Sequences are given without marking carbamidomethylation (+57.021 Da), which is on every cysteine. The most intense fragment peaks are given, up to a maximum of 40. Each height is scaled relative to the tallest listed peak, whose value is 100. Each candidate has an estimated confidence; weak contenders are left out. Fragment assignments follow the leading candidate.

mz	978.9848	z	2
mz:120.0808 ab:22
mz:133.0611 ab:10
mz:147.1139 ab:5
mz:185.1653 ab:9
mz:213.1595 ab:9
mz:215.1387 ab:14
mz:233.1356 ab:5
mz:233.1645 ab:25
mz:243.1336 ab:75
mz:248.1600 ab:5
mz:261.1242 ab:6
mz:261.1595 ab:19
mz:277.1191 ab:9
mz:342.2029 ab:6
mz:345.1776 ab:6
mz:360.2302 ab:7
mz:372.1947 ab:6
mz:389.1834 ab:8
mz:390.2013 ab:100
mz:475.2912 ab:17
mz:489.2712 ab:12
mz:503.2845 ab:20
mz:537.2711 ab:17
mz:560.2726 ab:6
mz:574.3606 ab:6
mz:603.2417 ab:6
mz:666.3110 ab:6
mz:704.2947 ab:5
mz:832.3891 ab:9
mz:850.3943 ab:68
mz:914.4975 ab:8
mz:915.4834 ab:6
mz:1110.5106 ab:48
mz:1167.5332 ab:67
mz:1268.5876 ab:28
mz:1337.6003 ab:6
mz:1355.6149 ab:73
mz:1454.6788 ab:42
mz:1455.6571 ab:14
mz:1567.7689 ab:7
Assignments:
y1: 147.1139
y2: 248.1600
y5: 537.2711
y6: 666.3110
y8: 850.3943
y10: 1110.5106
y11: 1167.5332
y12: 1268.5876
y13: 1355.6149
y14: 1454.6788
y15: 1567.7689
b2: 243.1336
b3: 390.2013
b4: 503.2845
y8-H2O: 832.3891
y13-H2O: 1337.6003
b3-H2O: 372.1947
a2: 215.1387
a4: 475.2912
internal IV-CO: 185.1653
internal IV: 213.1595
internal FI-CO: 233.1645
internal PY: 261.1242
internal FI: 261.1595
internal EF: 277.1191
internal VSTG: 345.1776
internal FIV: 360.2302
internal EFIV: 489.2712
internal PSESAM: 603.2417
immonium F: 120.0808
Putative IDs:
#1 LEFIVSTGPYPSESAMTK (0.99)
Monoisotopic mass: 1955.9550 Da; Matched intensity: 91%; Residues whose order the peaks leave open: L1-E2, P9-Y10, P11-S12, S14-M16

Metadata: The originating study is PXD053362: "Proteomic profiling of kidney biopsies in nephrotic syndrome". Sample: Homo sapiens. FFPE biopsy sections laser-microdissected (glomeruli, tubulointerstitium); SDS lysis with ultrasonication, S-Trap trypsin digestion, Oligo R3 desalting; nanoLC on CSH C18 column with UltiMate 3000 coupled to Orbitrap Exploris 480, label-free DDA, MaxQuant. Peptides were generated by digestion with trypsin. Instrument: Orbitrap Exploris 480; fragmentation: HCD.